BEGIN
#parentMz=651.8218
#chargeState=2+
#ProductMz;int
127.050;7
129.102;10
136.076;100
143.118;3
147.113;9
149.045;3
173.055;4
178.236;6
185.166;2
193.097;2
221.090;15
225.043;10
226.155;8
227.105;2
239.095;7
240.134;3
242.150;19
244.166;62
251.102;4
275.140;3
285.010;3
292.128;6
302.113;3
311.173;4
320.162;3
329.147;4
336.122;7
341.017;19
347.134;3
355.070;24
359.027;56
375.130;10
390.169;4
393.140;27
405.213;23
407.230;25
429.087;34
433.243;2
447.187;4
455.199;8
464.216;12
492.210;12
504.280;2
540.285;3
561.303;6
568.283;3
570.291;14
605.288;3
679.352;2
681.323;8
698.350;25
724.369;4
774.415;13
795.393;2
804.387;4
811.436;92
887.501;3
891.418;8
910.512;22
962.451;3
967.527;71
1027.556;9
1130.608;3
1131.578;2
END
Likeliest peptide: GDYGVIQYYPK
Certainty: confident
Other possibilities: none
Mods: none; Chemical formula: C62H87N13O18; Monoisotopic mass: 1301.6292 Da; Mass error: -0.1 ppm; Explained intensity: 68%; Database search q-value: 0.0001; Species: Trichoplusia ni
What each peak is: 147.113 = y1, 244.166 = y2, 407.230 = y3, 570.291 = y4, 698.350 = y5, 811.436 = y6, 910.512 = y7, 967.527 = y8, 173.055 = b2, 336.122 = b3, 393.140 = b4, 492.210 = b5, 605.288 = b6, 129.102 = y1-H2O, 226.155 = y2-H2O, 681.323 = y5-NH3, 375.130 = b4-H2O, 464.216 = a5, 193.097 = int(YG-CO), 221.090 = int(YG), 242.150 = int(IQ), 292.128 = int(QY), 320.162 = int(YGV), 405.213 = int(IQY), 433.243 = int(YGVI), 504.280 = int(VIQY), 136.076 = immonium Y

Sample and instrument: Species in the dataset: Spodoptera frugiperda and Trichoplusia ni. For digestion, trypsin was used. Multiply charged fragments may be listed at their singly charged m/z, since the data were charge-deconvoluted.